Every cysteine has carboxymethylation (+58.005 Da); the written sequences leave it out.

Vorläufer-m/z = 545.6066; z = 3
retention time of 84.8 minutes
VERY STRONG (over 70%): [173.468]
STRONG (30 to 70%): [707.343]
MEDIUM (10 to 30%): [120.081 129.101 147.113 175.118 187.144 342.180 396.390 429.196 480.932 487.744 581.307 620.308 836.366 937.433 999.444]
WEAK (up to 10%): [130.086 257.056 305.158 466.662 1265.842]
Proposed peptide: VNQIGSVTESLQACK 0.80; alternatively VNQIGSVTESIQACK 0.10
Fragment ions (first sequence): 129.101 y1-H2O | 130.086 y1-NH3 | 147.113 y1 | 342.180 b3 | 581.307 b6-H2O | 620.308 y5 | 707.343 y6 | 836.366 y7 | 937.433 y8

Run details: This sample is of Homo sapiens origin. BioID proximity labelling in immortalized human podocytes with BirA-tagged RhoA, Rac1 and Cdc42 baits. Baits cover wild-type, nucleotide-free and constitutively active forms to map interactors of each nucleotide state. Sample conditions: material: immortalized podocytes, streptavidin pulldown. Enzyme used for proteolysis: trypsin. The instrument in this experiment was Orbitrap Fusion.